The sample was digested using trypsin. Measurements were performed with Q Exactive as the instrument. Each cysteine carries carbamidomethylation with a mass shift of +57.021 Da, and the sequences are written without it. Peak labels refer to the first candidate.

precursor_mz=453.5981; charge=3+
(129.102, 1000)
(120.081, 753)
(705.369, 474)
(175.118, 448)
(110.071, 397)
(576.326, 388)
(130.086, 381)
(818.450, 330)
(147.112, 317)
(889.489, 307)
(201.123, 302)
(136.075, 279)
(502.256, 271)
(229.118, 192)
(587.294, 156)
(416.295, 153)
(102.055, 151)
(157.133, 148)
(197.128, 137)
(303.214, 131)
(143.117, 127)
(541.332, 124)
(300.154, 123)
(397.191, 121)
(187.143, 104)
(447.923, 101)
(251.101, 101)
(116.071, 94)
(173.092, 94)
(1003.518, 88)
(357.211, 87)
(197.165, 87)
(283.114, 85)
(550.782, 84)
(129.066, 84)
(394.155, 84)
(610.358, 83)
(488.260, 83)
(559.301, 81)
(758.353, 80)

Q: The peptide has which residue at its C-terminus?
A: It is arginine (R).

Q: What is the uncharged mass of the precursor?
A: In daltons, 1357.772, from (m/z − 1.00728) × 3.

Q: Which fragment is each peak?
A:
* 175.118 = y1
* 303.214 = y2
* 416.295 = y3
* 576.326 = y4
* 705.369 = y5
* 818.450 = y6
* 889.489 = y7
* 559.301 = y9++
* 357.211 = b3
* 541.332 = b5
* 447.923 = p-NH3+++
* 300.154 = int(DLA)
* 102.055 = imm(E)

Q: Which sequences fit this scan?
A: KLDLALECLKR
Chance of being right: 99%

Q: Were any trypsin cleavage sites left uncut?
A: 2 found, after K1 and K10.

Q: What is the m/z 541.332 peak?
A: Ion b5 is the peak at m/z 541.332: the first 5 residues (KLDLA), charge 1+.

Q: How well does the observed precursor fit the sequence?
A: The error is -2.0 ppm relative to the theoretical m/z of 453.5990.

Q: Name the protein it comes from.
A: FusA (MEDL_41049, A0A8S3T2H5), residues 412 to 422.